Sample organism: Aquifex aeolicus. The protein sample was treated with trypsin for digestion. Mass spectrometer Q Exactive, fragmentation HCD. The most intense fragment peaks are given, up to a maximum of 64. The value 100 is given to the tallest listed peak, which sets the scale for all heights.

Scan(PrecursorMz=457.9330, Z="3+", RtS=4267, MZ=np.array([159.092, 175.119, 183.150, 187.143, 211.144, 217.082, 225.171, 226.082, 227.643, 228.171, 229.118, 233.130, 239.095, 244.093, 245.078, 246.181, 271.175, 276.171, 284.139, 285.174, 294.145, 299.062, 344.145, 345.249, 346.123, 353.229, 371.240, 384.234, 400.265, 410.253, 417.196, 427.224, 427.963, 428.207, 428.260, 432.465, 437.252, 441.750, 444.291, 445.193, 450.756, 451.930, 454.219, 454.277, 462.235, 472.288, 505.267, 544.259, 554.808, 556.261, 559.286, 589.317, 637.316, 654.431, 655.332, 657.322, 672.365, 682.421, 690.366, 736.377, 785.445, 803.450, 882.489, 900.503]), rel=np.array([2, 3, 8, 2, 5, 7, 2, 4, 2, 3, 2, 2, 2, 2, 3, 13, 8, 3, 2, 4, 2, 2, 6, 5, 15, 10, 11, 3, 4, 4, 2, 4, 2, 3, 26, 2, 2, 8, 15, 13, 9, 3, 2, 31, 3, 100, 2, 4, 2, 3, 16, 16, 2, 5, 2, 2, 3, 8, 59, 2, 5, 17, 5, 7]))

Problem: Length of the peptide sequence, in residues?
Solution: The peptide has 12 residues.

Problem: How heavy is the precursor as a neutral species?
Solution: Result 1370.777 Da; calc: (m/z − 1.00728) × 3.

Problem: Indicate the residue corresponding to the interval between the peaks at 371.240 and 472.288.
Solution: Taking the difference yields 101.048, in agreement with threonine (T), residue mass 101.048.

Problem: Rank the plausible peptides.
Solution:
  RITTPLTDEVVK - very high, 99%

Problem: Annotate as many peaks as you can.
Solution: y2 = 246.18, y3 = 345.25, y5 = 589.32, y6 = 690.37, y7 = 803.45, y8 = 900.50, y8++ = 450.76, b3 = 371.24, b4 = 472.29, b5++ = 285.17, b6 = 682.42, y2-H2O = 228.17, y7-H2O = 785.45, y8-H2O = 882.49, y8-H2O++ = 441.75, b3-H2O = 353.23, b4-H2O = 454.28, b4-H2O++ = 227.64, b5-H2O++ = 276.17, b9-H2O++ = 505.27, b10-H2O++ = 554.81, a4 = 444.29, a6 = 654.43, precursor-H2O+++ = 451.93, internal-PL-CO = 183.15, internal-PL = 211.14, internal-TD = 217.08, internal-EV = 229.12, internal-DE = 245.08, internal-DEV = 344.15, internal-TDE = 346.12, internal-TDEV = 445.19, internal-PLTDE = 556.26, internal-PLTDEV = 655.33